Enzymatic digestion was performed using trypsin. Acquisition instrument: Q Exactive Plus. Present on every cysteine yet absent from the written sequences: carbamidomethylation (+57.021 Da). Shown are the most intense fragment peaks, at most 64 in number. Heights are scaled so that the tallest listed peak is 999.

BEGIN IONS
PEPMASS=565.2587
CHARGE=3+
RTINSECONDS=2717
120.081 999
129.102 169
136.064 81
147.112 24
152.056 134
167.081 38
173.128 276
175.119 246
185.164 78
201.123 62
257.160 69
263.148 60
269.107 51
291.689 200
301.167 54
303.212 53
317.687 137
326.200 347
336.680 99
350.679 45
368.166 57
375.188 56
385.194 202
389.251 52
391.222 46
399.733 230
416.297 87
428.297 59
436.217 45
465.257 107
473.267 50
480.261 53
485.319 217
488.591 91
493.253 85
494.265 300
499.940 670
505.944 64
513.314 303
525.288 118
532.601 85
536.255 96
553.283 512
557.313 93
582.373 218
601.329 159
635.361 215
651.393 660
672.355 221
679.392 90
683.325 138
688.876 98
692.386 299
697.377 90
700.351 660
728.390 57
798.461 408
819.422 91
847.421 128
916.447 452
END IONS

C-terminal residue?
Arginine (R)

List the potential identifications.
NNRPAFFS[Phospho]PS[Phospho]LKR 99%

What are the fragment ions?
175.12 is y1, 303.21 is y2, 416.30 is y3, 385.19 is b3, 553.28 is b5, 700.35 is b6, 350.68 is b6^2, 847.42 is b7, 485.32 is y4-H3PO4, 582.37 is y5-H3PO4, 291.69 is y5-H3PO4^2, 375.19 is y6-H3PO4^2, 368.17 is b3-NH3, 536.26 is b5-NH3, 683.33 is b6-NH3, 916.45 is b8-H3PO4, 525.29 is a5, 672.36 is a6, 819.42 is a7, 532.60 is precursor-H3PO4^3, 120.08 is imm F

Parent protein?
Uncharacterized protein KIAA0930 (KIAA0930, Q6ICG6), residues 297 to 309.

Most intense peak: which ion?
At m/z 120.081: imm F, corresponding to the immonium ion of phenylalanine.